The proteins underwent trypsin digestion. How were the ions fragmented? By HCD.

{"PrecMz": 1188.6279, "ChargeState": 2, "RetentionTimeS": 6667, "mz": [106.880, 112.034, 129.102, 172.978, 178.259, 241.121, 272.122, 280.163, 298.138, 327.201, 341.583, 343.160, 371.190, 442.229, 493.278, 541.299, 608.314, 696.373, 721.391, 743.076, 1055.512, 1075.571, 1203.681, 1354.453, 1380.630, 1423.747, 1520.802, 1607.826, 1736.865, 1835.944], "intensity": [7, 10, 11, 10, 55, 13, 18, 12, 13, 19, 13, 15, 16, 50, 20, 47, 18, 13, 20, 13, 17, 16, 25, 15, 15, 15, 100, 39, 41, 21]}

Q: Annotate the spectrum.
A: {"493.278": "y4+", "608.314": "y5+ +D", "721.391": "y6+ +L", "1203.681": "y11+", "1423.747": "y13+ +GY", "1520.802": "y14+ +P", "1607.826": "y15+ +S", "1736.865": "y16+ +E", "1835.944": "y17+ +V", "272.122": "b3+ +DVG", "371.190": "b4+ +V", "442.229": "b5+ +A", "541.299": "b6+ +V", "129.102": "y1-H2O+", "327.201": "internal-VGVA"}

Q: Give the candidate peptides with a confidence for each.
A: DVGVAVVESPGYLGQALLDQFAK
Certainty: 99%

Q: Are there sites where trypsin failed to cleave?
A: The peptide contains none.

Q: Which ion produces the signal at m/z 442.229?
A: The m/z 442.229 peak is b5+, meaning the first 5 residues (DVGVA), charge 1+.

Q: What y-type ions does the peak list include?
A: y4, y5, y6, y11, y13, y14, y15, y16 and y17.

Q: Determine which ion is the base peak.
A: The annotation at m/z 1520.802 is y14+, which stands for the last 14 residues (PGYLGQALLDQFAK), charge 1+.